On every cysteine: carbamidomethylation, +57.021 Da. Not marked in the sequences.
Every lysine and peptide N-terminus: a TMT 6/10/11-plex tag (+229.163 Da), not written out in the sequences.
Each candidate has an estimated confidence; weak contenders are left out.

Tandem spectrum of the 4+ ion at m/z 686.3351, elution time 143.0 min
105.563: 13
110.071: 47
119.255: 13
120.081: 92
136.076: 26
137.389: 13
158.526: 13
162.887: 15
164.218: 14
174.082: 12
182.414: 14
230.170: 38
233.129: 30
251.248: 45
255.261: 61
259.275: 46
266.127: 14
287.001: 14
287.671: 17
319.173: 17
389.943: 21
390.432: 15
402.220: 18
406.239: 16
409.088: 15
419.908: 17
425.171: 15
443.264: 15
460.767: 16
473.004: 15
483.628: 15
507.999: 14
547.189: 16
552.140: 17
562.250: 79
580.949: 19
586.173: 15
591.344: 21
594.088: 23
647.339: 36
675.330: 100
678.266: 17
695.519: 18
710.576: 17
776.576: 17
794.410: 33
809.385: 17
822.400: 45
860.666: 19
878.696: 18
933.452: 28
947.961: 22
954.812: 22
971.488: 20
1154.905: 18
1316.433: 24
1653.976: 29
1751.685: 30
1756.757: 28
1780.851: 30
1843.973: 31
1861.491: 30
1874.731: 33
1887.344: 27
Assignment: GDCLFIPYQWYHQVYSHSGR
Match probability: 90%
Calculated mass: 2741.3012 Da
Precursor error: +3.7 ppm
Intensity explained: 34%
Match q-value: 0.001
Marked peaks:
mz,ion
110.07,imm H
120.08,imm F
136.08,imm Y
230.17,cleaved tag
319.17,y_3
402.22,b_2
562.25,b_3
647.34,a_4
675.33,b_4
794.41,a_5
822.40,b_5
933.45,y_8

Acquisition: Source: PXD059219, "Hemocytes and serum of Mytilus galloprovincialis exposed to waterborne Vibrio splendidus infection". Sampled organism(s): Mytilus galloprovincialis. Experimental condition: run type: fraction series; material: hemocytes; tmt mix: 5 control and 5 Vibrio splendidus infected pools; fraction: high pH fraction 8. The proteins were cleaved with trypsin. Instrument | LTQ Orbitrap Elite.